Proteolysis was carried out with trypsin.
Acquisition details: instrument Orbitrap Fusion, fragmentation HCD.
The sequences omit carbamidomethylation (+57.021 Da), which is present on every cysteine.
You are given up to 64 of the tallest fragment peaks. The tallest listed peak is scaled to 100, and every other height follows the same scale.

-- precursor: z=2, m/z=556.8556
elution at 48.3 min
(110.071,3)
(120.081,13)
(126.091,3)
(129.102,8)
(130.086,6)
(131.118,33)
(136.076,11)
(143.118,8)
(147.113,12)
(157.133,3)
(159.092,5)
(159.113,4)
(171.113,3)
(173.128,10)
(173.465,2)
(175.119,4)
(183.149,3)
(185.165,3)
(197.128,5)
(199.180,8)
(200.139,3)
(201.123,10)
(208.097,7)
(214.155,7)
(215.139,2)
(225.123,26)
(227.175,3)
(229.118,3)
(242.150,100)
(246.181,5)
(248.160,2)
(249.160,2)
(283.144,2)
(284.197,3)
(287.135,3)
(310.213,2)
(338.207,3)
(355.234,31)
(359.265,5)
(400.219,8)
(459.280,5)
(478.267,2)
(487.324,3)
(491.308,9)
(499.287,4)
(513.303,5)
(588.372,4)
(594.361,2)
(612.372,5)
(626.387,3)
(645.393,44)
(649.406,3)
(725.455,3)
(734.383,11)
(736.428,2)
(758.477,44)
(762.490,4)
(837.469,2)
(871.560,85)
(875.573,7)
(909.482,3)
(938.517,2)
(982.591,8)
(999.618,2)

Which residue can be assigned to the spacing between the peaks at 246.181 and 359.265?
The gap is 113.084, which matches leucine or isoleucine (L/I), residue mass 113.084.

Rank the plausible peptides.
LQLIGTQLVK
Probability correct: 99%

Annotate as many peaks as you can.
129.102 (y1-H2O), 130.086 (y1-NH3), 143.118 (internal IG-CO), 147.113 (y1), 171.113 (internal IG), 199.180 (internal LI-CO), 214.155 (a2), 225.123 (b2-NH3), 227.175 (internal LI), 242.150 (b2), 246.181 (y2), 284.197 (internal LIG), 287.135 (internal GTQ), 338.207 (b3-NH3), 355.234 (b3), 359.265 (y3), 400.219 (internal IGTQ), 487.324 (y4), 491.308 (y9-H2O 2+), 588.372 (y5), 626.387 (b6), 645.393 (y6), 736.428 (b7-H2O), 758.477 (y7), 871.560 (y8), 982.591 (y9-NH3), 999.618 (y9)

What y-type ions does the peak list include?
y1, y2, y3, y4, y5, y6, y7, y8 and y9.